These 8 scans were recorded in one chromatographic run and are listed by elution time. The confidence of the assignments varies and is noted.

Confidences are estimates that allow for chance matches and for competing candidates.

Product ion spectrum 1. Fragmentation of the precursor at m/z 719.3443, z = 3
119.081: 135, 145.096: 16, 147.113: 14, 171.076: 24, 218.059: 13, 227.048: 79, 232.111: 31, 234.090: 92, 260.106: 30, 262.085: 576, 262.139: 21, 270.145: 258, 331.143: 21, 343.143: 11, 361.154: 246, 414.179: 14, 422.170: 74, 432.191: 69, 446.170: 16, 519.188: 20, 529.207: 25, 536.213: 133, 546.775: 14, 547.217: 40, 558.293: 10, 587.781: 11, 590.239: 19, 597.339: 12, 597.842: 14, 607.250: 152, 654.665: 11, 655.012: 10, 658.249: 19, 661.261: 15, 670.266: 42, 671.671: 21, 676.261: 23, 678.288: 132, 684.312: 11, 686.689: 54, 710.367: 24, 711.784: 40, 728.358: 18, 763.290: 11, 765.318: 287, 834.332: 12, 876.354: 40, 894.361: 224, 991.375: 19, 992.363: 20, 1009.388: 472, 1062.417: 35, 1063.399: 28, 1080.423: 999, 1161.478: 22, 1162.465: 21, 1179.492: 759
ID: unassigned

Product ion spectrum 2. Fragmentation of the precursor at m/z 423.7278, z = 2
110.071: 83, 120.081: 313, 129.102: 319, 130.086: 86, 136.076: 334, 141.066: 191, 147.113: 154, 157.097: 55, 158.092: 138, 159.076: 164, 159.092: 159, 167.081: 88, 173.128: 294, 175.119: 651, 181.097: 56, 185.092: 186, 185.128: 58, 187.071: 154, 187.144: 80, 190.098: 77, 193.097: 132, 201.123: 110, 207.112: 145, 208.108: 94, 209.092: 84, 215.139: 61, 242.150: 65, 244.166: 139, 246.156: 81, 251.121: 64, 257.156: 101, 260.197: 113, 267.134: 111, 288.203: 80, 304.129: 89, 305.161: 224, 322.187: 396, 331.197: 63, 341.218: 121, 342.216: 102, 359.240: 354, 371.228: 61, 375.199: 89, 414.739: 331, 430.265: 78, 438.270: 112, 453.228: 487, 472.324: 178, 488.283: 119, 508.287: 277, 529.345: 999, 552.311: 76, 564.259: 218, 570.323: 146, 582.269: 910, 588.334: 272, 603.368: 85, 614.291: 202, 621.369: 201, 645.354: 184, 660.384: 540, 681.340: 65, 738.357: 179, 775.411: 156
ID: not identified

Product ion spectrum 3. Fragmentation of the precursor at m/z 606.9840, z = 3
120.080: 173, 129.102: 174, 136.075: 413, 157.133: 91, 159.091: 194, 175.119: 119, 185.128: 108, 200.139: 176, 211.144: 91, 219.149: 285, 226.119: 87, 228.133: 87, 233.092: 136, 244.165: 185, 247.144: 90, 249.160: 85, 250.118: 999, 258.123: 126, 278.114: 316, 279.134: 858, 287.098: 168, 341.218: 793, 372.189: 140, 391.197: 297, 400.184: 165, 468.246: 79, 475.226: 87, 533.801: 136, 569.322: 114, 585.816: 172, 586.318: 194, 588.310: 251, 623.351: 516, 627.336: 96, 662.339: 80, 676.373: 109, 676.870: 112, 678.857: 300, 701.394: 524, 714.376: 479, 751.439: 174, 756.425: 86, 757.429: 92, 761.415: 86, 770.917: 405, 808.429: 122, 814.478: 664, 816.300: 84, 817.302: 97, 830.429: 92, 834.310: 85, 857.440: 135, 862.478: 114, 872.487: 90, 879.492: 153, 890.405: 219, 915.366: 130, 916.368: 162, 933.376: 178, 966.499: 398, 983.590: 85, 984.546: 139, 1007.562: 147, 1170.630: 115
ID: no reliable match
A peptide near this m/z would explain some peaks: NYLAWYQQKPGQPPK (3+, m/z 606.65): y2 244.165, b2 278.114, y3 341.218, b3 391.197, y6 623.351, y9 1007.562, y10 1170.630

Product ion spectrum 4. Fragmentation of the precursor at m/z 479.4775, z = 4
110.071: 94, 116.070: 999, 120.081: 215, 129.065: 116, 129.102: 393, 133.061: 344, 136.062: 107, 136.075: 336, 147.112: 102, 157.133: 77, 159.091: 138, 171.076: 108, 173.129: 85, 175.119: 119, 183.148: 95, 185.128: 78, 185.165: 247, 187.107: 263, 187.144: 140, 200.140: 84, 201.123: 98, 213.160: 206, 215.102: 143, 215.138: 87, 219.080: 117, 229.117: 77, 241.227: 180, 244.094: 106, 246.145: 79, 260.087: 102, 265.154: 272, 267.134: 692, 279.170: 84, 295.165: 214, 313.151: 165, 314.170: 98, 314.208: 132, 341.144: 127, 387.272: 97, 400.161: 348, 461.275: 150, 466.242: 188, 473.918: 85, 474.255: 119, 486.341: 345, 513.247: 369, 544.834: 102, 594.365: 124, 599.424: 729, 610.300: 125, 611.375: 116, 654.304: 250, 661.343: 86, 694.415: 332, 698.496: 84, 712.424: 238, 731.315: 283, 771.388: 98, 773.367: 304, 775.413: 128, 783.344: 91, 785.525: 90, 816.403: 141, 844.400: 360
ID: no peptide assigned
A peptide near this m/z would explain some peaks: GDSVIVVLR (2+, m/z 479.29): y1 175.119, b3 260.087, y3 387.272, y4 486.341, y5 599.424, y6 698.496, y7 785.525

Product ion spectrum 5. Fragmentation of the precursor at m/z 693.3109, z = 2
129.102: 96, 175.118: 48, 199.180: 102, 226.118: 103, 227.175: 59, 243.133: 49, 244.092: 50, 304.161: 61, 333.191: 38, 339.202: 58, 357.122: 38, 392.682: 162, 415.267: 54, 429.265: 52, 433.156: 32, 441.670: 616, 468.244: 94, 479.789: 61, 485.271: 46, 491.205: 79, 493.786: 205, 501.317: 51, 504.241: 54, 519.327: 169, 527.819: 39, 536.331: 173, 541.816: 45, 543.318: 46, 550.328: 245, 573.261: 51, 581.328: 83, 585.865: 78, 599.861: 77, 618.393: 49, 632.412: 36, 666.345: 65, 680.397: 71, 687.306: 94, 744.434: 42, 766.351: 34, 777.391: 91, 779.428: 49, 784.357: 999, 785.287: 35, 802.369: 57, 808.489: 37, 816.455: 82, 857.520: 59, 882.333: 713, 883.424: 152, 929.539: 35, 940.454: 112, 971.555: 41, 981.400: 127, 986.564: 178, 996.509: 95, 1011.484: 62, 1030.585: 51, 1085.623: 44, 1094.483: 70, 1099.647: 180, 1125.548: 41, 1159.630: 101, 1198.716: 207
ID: ENMAYTVEC(cam)LR - 65% or anything else - 35%
Matched peaks:
129.102: 96 (n/a), 175.118: 48 (y1), 199.180: 102 (n/a), 226.118: 103 (n/a), 227.175: 59 (n/a), 243.133: 49 (n/a), 244.092: 50 (b2), 304.161: 61 (n/a), 333.191: 38 (n/a), 339.202: 58 (n/a), 357.122: 38 (b3-18), 392.682: 162 (n/a), 415.267: 54 (n/a), 429.265: 52 (n/a), 433.156: 32 (n/a), 441.670: 616 (n/a), 468.244: 94 (n/a), 479.789: 61 (n/a), 485.271: 46 (n/a), 491.205: 79 (n/a), 493.786: 205 (n/a), 501.317: 51 (n/a), 504.241: 54 (n/a), 519.327: 169 (n/a), 527.819: 39 (n/a), 536.331: 173 (n/a), 541.816: 45 (n/a), 543.318: 46 (n/a), 550.328: 245 (n/a), 573.261: 51 (n/a), 581.328: 83 (n/a), 585.865: 78 (n/a), 599.861: 77 (n/a), 618.393: 49 (n/a), 632.412: 36 (n/a), 666.345: 65 (n/a), 680.397: 71 (n/a), 687.306: 94 (n/a), 744.434: 42 (n/a), 766.351: 34 (n/a), 777.391: 91 (y6), 779.428: 49 (n/a), 784.357: 999 (n/a), 785.287: 35 (n/a), 802.369: 57 (n/a), 808.489: 37 (n/a), 816.455: 82 (n/a), 857.520: 59 (n/a), 882.333: 713 (n/a), 883.424: 152 (n/a), 929.539: 35 (n/a), 940.454: 112 (y7), 971.555: 41 (n/a), 981.400: 127 (n/a), 986.564: 178 (n/a), 996.509: 95 (n/a), 1011.484: 62 (y8), 1030.585: 51 (n/a), 1085.623: 44 (n/a), 1094.483: 70 (n/a), 1099.647: 180 (n/a), 1125.548: 41 (n/a), 1159.630: 101 (n/a), 1198.716: 207 (n/a)

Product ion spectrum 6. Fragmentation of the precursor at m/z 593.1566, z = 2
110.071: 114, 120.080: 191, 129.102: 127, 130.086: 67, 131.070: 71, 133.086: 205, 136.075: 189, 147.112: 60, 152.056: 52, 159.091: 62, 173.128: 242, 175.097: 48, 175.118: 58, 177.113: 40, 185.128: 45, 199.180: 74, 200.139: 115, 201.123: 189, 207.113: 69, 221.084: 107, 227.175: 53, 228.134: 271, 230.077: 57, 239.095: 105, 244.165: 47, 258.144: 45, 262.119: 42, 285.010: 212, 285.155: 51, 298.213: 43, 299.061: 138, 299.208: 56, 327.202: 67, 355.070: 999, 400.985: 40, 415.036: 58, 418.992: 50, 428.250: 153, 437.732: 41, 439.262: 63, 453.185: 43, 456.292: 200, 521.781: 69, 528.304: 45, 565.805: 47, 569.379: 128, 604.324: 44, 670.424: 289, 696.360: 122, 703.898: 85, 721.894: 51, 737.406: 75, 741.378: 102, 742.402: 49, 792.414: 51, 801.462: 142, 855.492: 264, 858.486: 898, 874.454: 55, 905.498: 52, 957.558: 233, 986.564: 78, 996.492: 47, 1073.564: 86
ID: unknown

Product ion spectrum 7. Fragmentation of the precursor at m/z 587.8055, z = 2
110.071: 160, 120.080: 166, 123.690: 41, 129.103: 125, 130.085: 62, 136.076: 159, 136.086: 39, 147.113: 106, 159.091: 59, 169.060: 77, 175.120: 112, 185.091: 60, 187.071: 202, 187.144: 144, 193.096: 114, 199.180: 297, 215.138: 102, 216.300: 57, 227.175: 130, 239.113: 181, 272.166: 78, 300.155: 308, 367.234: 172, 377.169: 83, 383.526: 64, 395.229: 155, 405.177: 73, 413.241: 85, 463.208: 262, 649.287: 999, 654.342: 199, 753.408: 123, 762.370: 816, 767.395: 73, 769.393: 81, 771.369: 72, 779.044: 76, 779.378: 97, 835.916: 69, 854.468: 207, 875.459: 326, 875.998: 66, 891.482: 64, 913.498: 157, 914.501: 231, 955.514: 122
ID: EGLLLWC(cam)QR - 95%
Formula: C52H83N15O14S
Error: -0.0 ppm
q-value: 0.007
Matched peaks:
110.071: 160 (n/a), 120.080: 166 (n/a), 123.690: 41 (n/a), 129.103: 125 (n/a), 130.085: 62 (n/a), 136.076: 159 (n/a), 136.086: 39 (n/a), 147.113: 106 (n/a), 159.091: 59 (imm. W), 169.060: 77 (b2-18), 175.120: 112 (y1), 185.091: 60 (n/a), 187.071: 202 (b2), 187.144: 144 (n/a), 193.096: 114 (n/a), 199.180: 297 (int. LL-28), 215.138: 102 (n/a), 216.300: 57 (n/a), 227.175: 130 (int. LL), 239.113: 181 (n/a), 272.166: 78 (a3), 300.155: 308 (b3), 367.234: 172 (n/a), 377.169: 83 (n/a), 383.526: 64 (n/a), 395.229: 155 (b4-18), 405.177: 73 (n/a), 413.241: 85 (b4), 463.208: 262 (y3), 649.287: 999 (y4), 654.342: 199 (n/a), 753.408: 123 (n/a), 762.370: 816 (y5), 767.395: 73 (n/a), 769.393: 81 (n/a), 771.369: 72 (n/a), 779.044: 76 (n/a), 779.378: 97 (n/a), 835.916: 69 (n/a), 854.468: 207 (n/a), 875.459: 326 (y6), 875.998: 66 (n/a), 891.482: 64 (n/a), 913.498: 157 (n/a), 914.501: 231 (n/a), 955.514: 122 (n/a)

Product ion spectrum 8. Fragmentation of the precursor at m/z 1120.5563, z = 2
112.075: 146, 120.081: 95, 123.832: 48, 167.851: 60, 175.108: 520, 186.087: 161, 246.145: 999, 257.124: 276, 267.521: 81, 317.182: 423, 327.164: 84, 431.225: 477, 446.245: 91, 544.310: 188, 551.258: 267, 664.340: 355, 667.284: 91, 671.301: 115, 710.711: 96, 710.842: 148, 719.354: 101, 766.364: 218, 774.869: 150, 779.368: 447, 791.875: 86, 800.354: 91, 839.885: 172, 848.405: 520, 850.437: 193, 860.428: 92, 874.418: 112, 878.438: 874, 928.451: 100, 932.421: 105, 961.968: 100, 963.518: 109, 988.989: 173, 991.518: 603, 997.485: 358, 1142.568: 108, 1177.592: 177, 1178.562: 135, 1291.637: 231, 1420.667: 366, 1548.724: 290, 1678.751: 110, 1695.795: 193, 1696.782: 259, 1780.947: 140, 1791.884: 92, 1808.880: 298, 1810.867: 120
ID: unknown

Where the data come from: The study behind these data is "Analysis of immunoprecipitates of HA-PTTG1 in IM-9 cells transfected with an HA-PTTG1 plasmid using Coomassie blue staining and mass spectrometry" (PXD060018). Organism: Homo sapiens. Anti-HA immunoprecipitation from IM-9 cells transfected with HA-PTTG1; SDS-PAGE, Coomassie-stained bands excised, alkylated, trypsin-digested; nano-LC-MS/MS on LTQ Orbitrap with 1100 HPLC. Sample conditions: strain: IM-9; material: cells; genotype: overexpression of HA-PTTG1; treatment: anti-HA immunoprecipitation (bait HA-PTTG1); extract: anti-HA agarose immunoprecipitate, SDS-PAGE gel bands. Proteolysis was carried out with trypsin. Data were collected with HCD fragmentation on LTQ Orbitrap.